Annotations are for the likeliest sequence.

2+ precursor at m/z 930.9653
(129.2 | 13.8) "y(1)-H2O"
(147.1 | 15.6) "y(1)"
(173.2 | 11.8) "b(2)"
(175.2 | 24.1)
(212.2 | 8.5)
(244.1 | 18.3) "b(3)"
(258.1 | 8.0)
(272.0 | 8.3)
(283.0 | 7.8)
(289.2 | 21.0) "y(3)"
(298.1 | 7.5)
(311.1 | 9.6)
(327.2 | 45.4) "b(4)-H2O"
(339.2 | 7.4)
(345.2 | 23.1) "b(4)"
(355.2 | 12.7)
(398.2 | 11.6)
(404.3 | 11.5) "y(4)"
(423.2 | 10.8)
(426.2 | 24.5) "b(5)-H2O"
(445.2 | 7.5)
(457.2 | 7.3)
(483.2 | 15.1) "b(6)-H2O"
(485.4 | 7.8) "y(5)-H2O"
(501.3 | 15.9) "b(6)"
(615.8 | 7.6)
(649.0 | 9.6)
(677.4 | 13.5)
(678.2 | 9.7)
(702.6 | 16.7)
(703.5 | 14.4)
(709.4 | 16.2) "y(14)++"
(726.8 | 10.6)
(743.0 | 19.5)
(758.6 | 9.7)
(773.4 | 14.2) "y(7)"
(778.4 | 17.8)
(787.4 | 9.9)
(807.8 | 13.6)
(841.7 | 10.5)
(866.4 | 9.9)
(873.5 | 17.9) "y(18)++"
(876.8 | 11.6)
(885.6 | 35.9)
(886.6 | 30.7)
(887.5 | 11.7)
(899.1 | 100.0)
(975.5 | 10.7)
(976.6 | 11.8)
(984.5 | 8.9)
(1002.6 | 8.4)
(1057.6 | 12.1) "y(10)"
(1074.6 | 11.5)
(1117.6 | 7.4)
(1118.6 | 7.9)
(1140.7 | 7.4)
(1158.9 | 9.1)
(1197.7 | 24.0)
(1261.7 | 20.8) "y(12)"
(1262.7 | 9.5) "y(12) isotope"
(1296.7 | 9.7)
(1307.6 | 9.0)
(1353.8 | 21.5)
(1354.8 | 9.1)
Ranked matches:
- DGATVGVGM(ox)GQVNRVDAAK (near certain)
Mods: oxidation on M9 | Theoretical neutral mass: 1859.9160 Da | Intensity explained: 33% | Cleavages seen: 12 of 18 | Protein's organism: Mycolicibacterium smegmatis

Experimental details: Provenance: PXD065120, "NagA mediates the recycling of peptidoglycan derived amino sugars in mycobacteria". The biological material was derived from Mycolicibacterium smegmatis. Experimental condition: material: whole cells; medium: Middlebrook 7H9; time: mid-exponential phase (OD600 0.8); genotype: wild type. Digest: trypsin. The instrument used was Orbitrap Fusion. Expect fragment mass errors of up to 0.5 m/z.